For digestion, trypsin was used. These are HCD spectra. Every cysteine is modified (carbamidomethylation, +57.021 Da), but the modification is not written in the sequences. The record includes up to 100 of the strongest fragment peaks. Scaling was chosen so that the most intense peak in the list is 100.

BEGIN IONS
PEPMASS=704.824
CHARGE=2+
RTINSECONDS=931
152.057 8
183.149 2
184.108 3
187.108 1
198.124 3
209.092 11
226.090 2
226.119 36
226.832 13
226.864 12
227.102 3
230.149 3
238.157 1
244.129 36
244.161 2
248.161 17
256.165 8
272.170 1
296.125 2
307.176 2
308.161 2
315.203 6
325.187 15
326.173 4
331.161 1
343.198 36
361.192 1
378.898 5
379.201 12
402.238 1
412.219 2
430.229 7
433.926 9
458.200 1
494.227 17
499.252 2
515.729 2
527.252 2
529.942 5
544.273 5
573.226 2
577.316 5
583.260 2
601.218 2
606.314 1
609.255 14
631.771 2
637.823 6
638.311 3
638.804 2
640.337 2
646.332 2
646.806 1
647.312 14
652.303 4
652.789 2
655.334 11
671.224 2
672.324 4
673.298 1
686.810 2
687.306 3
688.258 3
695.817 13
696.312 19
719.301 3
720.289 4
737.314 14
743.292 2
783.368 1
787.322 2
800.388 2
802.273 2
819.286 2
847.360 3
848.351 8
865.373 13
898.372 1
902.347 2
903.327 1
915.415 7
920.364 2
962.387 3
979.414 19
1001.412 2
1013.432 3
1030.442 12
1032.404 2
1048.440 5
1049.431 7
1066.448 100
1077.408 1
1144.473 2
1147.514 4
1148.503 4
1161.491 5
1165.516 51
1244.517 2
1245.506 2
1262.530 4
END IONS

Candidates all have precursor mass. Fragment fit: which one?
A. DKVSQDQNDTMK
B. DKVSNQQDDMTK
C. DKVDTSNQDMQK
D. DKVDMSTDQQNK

(B)
Number of matched b and y ions: 15 for A, 23 for B, 8 for C and 9 for D.

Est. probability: 0.99
Marked peaks: 187.108 -> int. VS, 226.119 -> b2-H2O, 227.102 -> b2-NH3, 230.149 -> y2-H2O, 244.129 -> b2, 248.161 -> y2, 315.203 -> a3, 325.187 -> b3-H2O, 326.173 -> b3-NH3, 343.198 -> b3, 361.192 -> y3-H2O, 379.201 -> y3, 402.238 -> a4, 412.219 -> b4-H2O, 430.229 -> b4, 458.200 -> int. SNQQ, 494.227 -> y4, 515.729 -> b9++, 527.252 -> b5-NH3, 544.273 -> b5, 583.260 -> y10++, 609.255 -> y5, 631.771 -> b11++, 647.312 -> y11++, 672.324 -> b6, 695.817 -> p-H2O++, 696.312 -> p-NH3++, 719.301 -> y6-H2O, 720.289 -> y6-NH3, 737.314 -> y6, 783.368 -> b7-NH3, 800.388 -> b7, 847.360 -> y7-H2O, 848.351 -> y7-NH3, 865.373 -> y7, 915.415 -> b8, 962.387 -> y8-NH3, 979.414 -> y8, 1030.442 -> b9, 1048.440 -> y9-H2O, 1049.431 -> y9-NH3, 1066.448 -> y9, 1147.514 -> y10-H2O, 1161.491 -> b10, 1165.516 -> y10, 1244.517 -> b11-H2O, 1245.506 -> b11-NH3, 1262.530 -> b11